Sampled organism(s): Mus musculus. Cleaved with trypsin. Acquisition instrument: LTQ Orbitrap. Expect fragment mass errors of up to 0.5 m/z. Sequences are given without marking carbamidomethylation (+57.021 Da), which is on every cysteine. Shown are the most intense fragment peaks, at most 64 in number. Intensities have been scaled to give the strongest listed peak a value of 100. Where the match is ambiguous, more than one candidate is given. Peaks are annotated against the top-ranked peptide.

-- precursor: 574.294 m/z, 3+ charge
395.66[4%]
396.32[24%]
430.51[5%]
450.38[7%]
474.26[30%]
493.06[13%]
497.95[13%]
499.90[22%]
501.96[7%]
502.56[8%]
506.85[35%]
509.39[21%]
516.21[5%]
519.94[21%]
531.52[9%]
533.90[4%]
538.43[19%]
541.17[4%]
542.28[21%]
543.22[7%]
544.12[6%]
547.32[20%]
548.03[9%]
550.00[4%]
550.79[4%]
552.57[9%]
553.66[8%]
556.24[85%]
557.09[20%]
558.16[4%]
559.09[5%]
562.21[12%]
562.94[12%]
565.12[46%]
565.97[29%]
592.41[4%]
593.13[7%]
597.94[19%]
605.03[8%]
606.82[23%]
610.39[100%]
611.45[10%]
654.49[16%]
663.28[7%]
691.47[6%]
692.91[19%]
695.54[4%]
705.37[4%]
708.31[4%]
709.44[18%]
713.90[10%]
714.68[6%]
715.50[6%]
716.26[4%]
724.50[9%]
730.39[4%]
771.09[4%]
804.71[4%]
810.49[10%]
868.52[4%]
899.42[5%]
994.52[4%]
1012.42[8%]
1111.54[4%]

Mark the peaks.
396.32	y3
450.38	b8++
497.95	b9-H2O++
506.85	b9++
509.39	y4
548.03	y10++
556.24	b10++
592.41	y5-H2O
597.94	b11-H2O++
606.82	b11++
610.39	y5
611.45	y5 iso1
654.49	b12-H2O++
691.47	y6-H2O
709.44	y6
713.90	b13++
724.50	y13++
899.42	b8
994.52	b9-H2O
1012.42	b9
1111.54	b10

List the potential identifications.
LCTDHGSQLVTITNR(+6.02)
Conf.: very strong, 99%

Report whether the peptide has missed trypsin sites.
Missed cleavages: none.

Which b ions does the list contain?
b8, b9, b10, b11 and b13.